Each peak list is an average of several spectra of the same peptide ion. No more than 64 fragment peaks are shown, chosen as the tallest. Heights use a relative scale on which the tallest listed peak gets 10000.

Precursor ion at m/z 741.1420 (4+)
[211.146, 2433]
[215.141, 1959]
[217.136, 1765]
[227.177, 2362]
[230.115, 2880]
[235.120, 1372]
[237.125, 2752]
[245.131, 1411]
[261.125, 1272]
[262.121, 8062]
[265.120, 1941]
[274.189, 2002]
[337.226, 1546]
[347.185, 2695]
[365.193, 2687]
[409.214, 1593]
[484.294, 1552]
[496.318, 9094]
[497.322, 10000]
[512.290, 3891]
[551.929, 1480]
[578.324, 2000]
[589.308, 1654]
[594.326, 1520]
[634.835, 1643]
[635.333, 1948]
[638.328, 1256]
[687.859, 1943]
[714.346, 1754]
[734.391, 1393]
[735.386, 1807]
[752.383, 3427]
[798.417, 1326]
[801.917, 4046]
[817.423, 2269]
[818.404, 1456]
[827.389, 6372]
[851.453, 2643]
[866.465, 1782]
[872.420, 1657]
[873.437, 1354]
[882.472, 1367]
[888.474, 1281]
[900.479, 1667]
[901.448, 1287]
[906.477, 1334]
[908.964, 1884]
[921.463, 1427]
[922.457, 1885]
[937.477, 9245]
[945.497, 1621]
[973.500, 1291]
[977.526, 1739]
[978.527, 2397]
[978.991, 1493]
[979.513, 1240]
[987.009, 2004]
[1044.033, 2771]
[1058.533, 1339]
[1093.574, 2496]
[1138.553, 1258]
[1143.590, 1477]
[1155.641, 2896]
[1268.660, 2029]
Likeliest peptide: NIHPSKVVNVGDVVEVMVLDIDEERR (99%)
Mods: none; Elemental formula: C127H213N37O42S; Source protein: Small ribosomal subunit protein bS1 (rpsA, P0AG67); Location: 315-340; Order not fixed by the main ion series: N1-H3, P4-V7, M17-D20, I21-D22, E23-R26
Fragment assignments:
m/z 347.185: b3-H2O
m/z 365.193: b3
m/z 409.214: y6^2
m/z 589.308: y4
m/z 638.328: y10^2
m/z 687.859: y11^2
m/z 752.383: y12^2
m/z 801.917: y13^2
m/z 817.423: y6
m/z 851.453: y14^2
m/z 866.465: y23^3
m/z 900.479: b17-H2O^2
m/z 908.964: y15^2
m/z 937.477: y16^2
m/z 987.009: y17^2
m/z 1044.033: y18^2
m/z 1093.574: y19^2

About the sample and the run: Sample source (organism): Escherichia coli. How were the ions fragmented? By HCD.